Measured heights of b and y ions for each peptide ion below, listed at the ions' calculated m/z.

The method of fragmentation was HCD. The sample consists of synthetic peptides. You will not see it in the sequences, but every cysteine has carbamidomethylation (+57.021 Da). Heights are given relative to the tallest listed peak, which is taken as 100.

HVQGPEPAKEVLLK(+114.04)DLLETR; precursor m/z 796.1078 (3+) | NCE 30
{175.119, 29.00} y1
{237.135, 100.00} b2
{276.167, 38.99} y2
{365.193, 25.00} b3
{405.209, 13.00} y3
{494.775, 10.00} y7²⁺
{518.293, 25.00} y4
{537.272, 56.98} b10²⁺
{551.317, 16.00} y8²⁺
{586.807, 49.00} b11²⁺
{631.377, 41.99} y5
{643.349, 21.00} b12²⁺
{648.310, 52.98} b6
{699.891, 18.99} b13²⁺
{746.404, 87.99} y6
{816.400, 50.00} b8
{820.960, 24.00} b14²⁺
{821.480, 17.00} y13²⁺
{870.007, 52.00} y14²⁺
{944.495, 17.00} b9
{983.054, 29.00} y16²⁺
{988.542, 89.01} y7
{991.557, 17.00} b17²⁺
{1011.565, 79.98} y17²⁺
{1075.594, 85.01} y18²⁺
{1101.626, 87.99} y8
{1125.129, 38.99} y19²⁺
{1214.710, 58.98} y9
{1313.779, 17.00} y10
{1442.821, 18.99} y11

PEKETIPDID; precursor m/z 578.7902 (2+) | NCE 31
{134.045, 8.00} y1
{227.103, 14.00} b2
{247.129, 37.01} y2
{349.690, 5.00} b6²⁺
{355.198, 18.01} b3
{362.156, 4.00} y3
{455.729, 81.01} b8²⁺
{459.209, 93.99} y4
{484.240, 18.99} b4
{512.271, 8.00} b9²⁺
{572.293, 3.00} y5
{585.288, 26.00} b5
{698.372, 100.00} b6
{910.452, 75.00} b8
{930.478, 6.00} y8
{1059.520, 4.00} y9

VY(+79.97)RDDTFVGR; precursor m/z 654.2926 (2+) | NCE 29
{175.119, 32.01} y1
{232.140, 23.00} y2
{331.209, 17.00} y3
{343.105, 20.00} b2
{478.277, 11.00} y4
{483.244, 20.00} y8²⁺
{499.206, 4.00} b3
{579.325, 100.00} y5
{604.758, 15.00} y9²⁺
{614.233, 22.00} b4
{694.352, 32.01} y6
{729.260, 100.00} b5
{809.379, 16.00} y7
{977.376, 15.00} b7
{1076.445, 34.01} b8
{1133.466, 20.00} b9

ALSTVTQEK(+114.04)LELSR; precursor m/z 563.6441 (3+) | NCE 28
{175.119, 5.00} y1
{185.128, 27.00} b2
{262.151, 10.00} y2
{272.160, 4.00} b3
{375.235, 10.00} y3
{430.253, 3.00} y6²⁺
{472.277, 2.00} b5
{494.775, 3.00} y7²⁺
{504.278, 21.00} y4
{558.804, 3.00} y8²⁺
{609.328, 32.01} y9²⁺
{617.362, 18.99} y5
{658.862, 23.00} y10²⁺
{709.386, 15.00} y11²⁺
{714.391, 5.00} b12²⁺
{752.902, 100.00} y12²⁺
{757.907, 2.00} b13²⁺
{809.444, 2.00} y13²⁺
{830.425, 2.00} b8
{859.500, 8.00} y6
{988.542, 13.00} y7
{1116.601, 7.00} y8
{1217.648, 10.00} y9
{1316.717, 2.00} y10

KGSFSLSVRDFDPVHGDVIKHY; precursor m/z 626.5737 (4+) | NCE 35
{137.081, 5.97} b3²⁺
{182.081, 53.75} y1
{186.124, 8.96} b2
{319.140, 100.00} y2
{403.724, 4.48} b8²⁺
{420.224, 1.49} b4
{447.235, 10.45} y3
{476.242, 2.99} y12³⁺
{484.751, 46.28} y8²⁺
{507.256, 4.48} b5
{534.285, 2.99} y9²⁺
{539.288, 8.96} b10²⁺
{558.286, 4.48} b15³⁺
{560.319, 4.48} y4
{577.293, 14.92} b16³⁺
{582.812, 19.41} y10²⁺
{612.822, 5.97} b11²⁺
{615.636, 13.44} b17³⁺
{620.340, 1.49} b6
{640.325, 2.99} y11²⁺
{648.659, 4.48} b18³⁺
{659.388, 2.99} y5
{670.336, 70.15} b12²⁺
{686.353, 1.49} b19³⁺
{695.357, 1.49} y18³⁺
{707.372, 4.48} b7
{718.862, 13.44} b13²⁺
{768.396, 17.91} b14²⁺
{773.390, 5.97} y20³⁺
{774.414, 5.97} y6
{792.397, 7.46} y21³⁺
{806.441, 1.49} b8
{831.436, 14.92} y7
{836.926, 1.49} b15²⁺
{922.950, 2.99} b17²⁺
{968.495, 7.46} y8
{972.484, 1.49} b18²⁺
{1029.026, 2.99} b19²⁺

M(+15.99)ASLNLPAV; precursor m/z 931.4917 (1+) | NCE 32
{118.086, 3.00} y1
{219.080, 77.00} b2
{286.176, 91.99} y3
{306.112, 35.01} b3
{399.260, 18.99} y4
{419.196, 18.01} b4
{533.239, 66.99} b5
{646.323, 100.00} b6

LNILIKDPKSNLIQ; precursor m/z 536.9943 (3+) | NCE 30
{147.076, 100.00} y1
{228.134, 70.02} b2
{260.160, 8.00} y2
{341.218, 38.99} b3
{400.237, 2.00} y7²⁺
{454.302, 18.01} b4
{561.848, 3.00} b10²⁺
{567.386, 5.00} b5
{578.340, 2.00} y10²⁺
{618.869, 8.00} b11²⁺
{634.882, 4.00} y11²⁺
{675.411, 11.00} b12²⁺
{691.424, 7.00} y12²⁺
{748.446, 4.00} y13²⁺
{799.467, 3.00} y7
{810.508, 12.00} b7
{1122.688, 16.00} b10

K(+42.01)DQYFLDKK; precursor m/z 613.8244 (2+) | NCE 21
{147.113, 25.00} y1
{275.208, 100.00} y2
{286.140, 58.98} b2
{390.235, 21.00} y3
{414.198, 22.00} b3
{471.258, 10.00} y7²⁺
{503.319, 15.00} y4
{528.772, 2.00} y8²⁺
{577.262, 17.00} b4
{650.387, 21.00} y5
{724.330, 18.01} b5
{813.451, 26.00} y6
{837.414, 13.00} b6
{941.509, 50.00} y7
{952.441, 72.02} b7
{1056.536, 18.01} y8
{1080.536, 14.00} b8

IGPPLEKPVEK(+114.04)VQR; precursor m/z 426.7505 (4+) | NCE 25
{171.113, 10.00} b2
{175.119, 5.00} y1
{303.178, 11.00} y2
{322.696, 2.00} y4²⁺
{365.218, 4.00} b4
{402.246, 12.00} y3
{479.612, 18.01} y11³⁺
{485.277, 6.00} y7²⁺
{511.963, 72.02} y12³⁺
{530.970, 11.00} y13³⁺
{549.325, 5.00} y8²⁺
{613.846, 7.00} y9²⁺
{644.384, 2.00} y4
{670.388, 7.00} y10²⁺
{718.915, 100.00} y11²⁺
{773.426, 3.00} y5
{969.548, 8.00} y7

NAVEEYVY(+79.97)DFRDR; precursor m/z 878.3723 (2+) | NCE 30
{175.119, 52.00} y1
{186.087, 83.98} b2
{285.156, 83.98} b3
{290.146, 8.00} y2
{414.198, 21.00} b4
{543.241, 20.00} b5
{593.315, 36.01} y4
{607.255, 29.00} y8²⁺
{671.777, 35.01} y9²⁺
{706.304, 8.00} b6
{708.342, 18.01} y5
{736.298, 40.99} y10²⁺
{785.832, 100.00} y11²⁺
{821.351, 38.99} y12²⁺
{951.372, 66.99} y6
{1050.440, 41.99} y7
{1213.504, 50.98} y8
{1342.546, 26.00} y9
{1471.589, 37.99} y10
{1581.626, 8.00} b12

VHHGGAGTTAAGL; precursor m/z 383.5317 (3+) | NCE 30
{132.102, 100.00} y1
{189.123, 79.79} y2
{237.135, 17.02} b2
{260.160, 8.51} y3
{308.651, 17.02} b7²⁺
{359.175, 18.09} b8²⁺
{374.194, 10.64} b3
{409.699, 21.28} b9²⁺
{431.215, 10.64} b4
{445.217, 19.15} b10²⁺
{616.295, 9.58} b7
{818.390, 12.77} b9
{889.427, 11.70} b10

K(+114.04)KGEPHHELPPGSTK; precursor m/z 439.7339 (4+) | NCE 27
{147.113, 2.00} y1
{245.137, 3.00} y5²⁺
{248.160, 3.00} y2
{279.156, 1.00} b4²⁺
{293.663, 37.01} y6²⁺
{335.193, 3.00} y3
{353.177, 4.00} b8³⁺
{371.240, 2.00} b2
{390.872, 4.00} b9³⁺
{392.214, 13.00} y4
{423.223, 1.00} b10³⁺
{464.741, 12.00} b7²⁺
{483.256, 1.00} y9²⁺
{489.267, 60.01} y5
{529.262, 64.01} b8²⁺
{557.304, 10.00} b4
{585.804, 100.00} b9²⁺
{586.320, 77.00} y6
{634.331, 2.00} b10²⁺
{791.416, 7.00} b6

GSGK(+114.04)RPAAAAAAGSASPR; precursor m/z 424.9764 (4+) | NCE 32
{136.589, 2.00} y2²⁺
{145.061, 15.00} b2
{175.119, 23.00} y1
{180.106, 4.00} y3²⁺
{215.624, 1.00} y4²⁺
{259.140, 6.00} y5²⁺
{272.172, 41.99} y2
{287.651, 2.00} y6²⁺
{359.204, 100.00} y3
{384.709, 5.00} b7²⁺
{420.228, 18.01} b8²⁺
{430.241, 98.00} y4
{455.746, 42.99} b9²⁺
{491.265, 74.02} b10²⁺
{517.273, 50.98} y5
{518.282, 21.00} y16³⁺
{526.783, 58.01} b11²⁺
{562.302, 8.00} b12²⁺
{574.294, 95.02} y6
{590.813, 7.00} b13²⁺
{600.321, 7.00} b5
{645.331, 17.00} y7
{697.374, 2.00} b6
{716.369, 2.00} y8
{768.411, 10.00} b7
{839.448, 16.00} b8
{910.485, 17.00} b9
{981.522, 12.00} b10
{1052.560, 5.00} b11

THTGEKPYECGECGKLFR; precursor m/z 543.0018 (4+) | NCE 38
{175.119, 28.00} y1
{239.114, 100.00} b2
{282.187, 2.00} y4²⁺
{310.698, 4.00} y5²⁺
{322.187, 28.00} y2
{340.162, 9.00} b3
{376.190, 1.00} b7²⁺
{390.713, 21.00} y6²⁺
{397.183, 4.00} b4
{435.271, 60.01} y3
{455.234, 2.00} y7²⁺
{483.745, 12.00} y8²⁺
{505.895, 8.00} y12³⁺
{526.226, 10.00} b5
{548.594, 4.00} y13³⁺
{563.366, 13.00} y4
{563.760, 30.00} y9²⁺
{610.615, 3.00} y15³⁺
{620.388, 46.00} y5
{628.282, 18.99} y10²⁺
{630.769, 2.00} b11²⁺
{644.298, 8.00} y16³⁺
{654.321, 5.00} b6
{709.813, 27.00} y11²⁺
{758.340, 50.00} y12²⁺
{780.419, 45.00} y6
{822.387, 6.00} y13²⁺
{909.461, 11.00} y7
{915.419, 2.00} y15²⁺
{966.483, 29.00} y8
{1126.513, 24.00} y9
{1255.556, 17.00} y10
{1418.619, 7.00} y11
{1515.672, 3.00} y12